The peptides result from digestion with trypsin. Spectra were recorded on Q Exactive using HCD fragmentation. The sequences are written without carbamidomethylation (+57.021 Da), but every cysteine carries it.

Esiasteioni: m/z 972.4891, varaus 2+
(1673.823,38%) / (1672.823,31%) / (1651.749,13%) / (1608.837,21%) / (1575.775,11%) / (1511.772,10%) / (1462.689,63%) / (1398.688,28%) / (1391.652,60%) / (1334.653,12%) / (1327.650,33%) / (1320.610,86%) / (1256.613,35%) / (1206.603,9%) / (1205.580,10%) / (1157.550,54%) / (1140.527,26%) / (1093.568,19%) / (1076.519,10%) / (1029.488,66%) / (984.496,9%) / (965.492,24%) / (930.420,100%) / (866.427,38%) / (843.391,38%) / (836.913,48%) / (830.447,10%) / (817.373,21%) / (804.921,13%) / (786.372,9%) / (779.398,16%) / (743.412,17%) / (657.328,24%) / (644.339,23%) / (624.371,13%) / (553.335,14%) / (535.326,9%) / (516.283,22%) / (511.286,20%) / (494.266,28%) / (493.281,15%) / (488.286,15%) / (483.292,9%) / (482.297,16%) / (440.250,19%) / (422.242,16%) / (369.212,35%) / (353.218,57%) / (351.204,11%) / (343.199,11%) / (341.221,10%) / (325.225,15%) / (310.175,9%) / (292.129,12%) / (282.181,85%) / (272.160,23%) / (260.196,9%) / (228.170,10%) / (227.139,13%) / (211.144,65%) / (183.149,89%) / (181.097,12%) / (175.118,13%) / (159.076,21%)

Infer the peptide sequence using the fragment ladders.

Neutral precursor mass: 1942.964 Da, from m/z 972.4891 at charge 2+.

For the y series, read from the C-terminus and start from water plus a proton (19.018):
y2 260.196: +241.178 = a mass that would fit K + L/I
y4 494.266: +234.070 = a mass that would fit M(+15.99) + S
y5 657.328: +163.062 = Y
y6 786.372: +129.044 = E
y7 843.391: +57.019 = G
y8 930.420: +87.029 = S
y9 1029.488: +99.068 = V
y10 1157.550: +128.062 = Q
y11 1320.610: +163.060 = Y
y12 1391.652: +71.042 = A
y13 1462.689: +71.037 = A
y14 1575.775: +113.086 = L/I
y15 1672.823: +97.048 = P
Step from the last y ion to MH+: 271.15 = a mass that would fit D + R

b ladder, starting at 1.007 for a proton, read from the N-terminus:
b2 159.076: +158.069 = a mass that would fit A + S, or G + T
b3 272.160: +113.084 = L/I
b4 369.212: +97.052 = P
b5 482.297: +113.085 = L/I
b6 553.335: +71.038 = A
b7 624.371: +71.036 = A

That gives {158.069}LPLAAYQVSGEY{234.070}{241.178}; these steps do not settle the rest. Any L could be I.

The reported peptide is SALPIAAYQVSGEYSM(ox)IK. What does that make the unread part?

The gap of 158.069 is SA, calculated 158.069.
The gap of 234.070 is SM(ox), calculated 234.067.
The gap of 241.178 is IK, calculated 241.179.
Whole peptide: calculated 1942.971 Da, measured 1942.964.

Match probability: 99%
Peak annotations: 159.076: b2; 183.149: int(LP-CO); 211.144: int(LP); 260.196: y2; 272.160: b3; 282.181: int(ALP); 292.129: int(YQ); 341.221: a4; 351.204: b4-H2O; 353.218: int(PIAA); 369.212: b4; 482.297: b5; 494.266: y4; 516.283: int(PIAAY); 535.326: b6-H2O; 553.335: b6; 624.371: b7; 644.339: int(PIAAYQ); 657.328: y5; 779.398: y7-CH4SO; 786.372: y6; 804.921: y15-CH4SO++; 836.913: y15++; 843.391: y7; 866.427: y8-CH4SO; 930.420: y8; 965.492: y9-CH4SO; 1029.488: y9; 1140.527: y10-NH3; 1157.550: y10; 1256.613: y11-CH4SO; 1320.610: y11; 1327.650: y12-CH4SO; 1391.652: y12; 1398.688: y13-CH4SO; 1462.689: y13; 1511.772: y14-CH4SO; 1575.775: y14; 1672.823: y15; 1673.823: y15 13C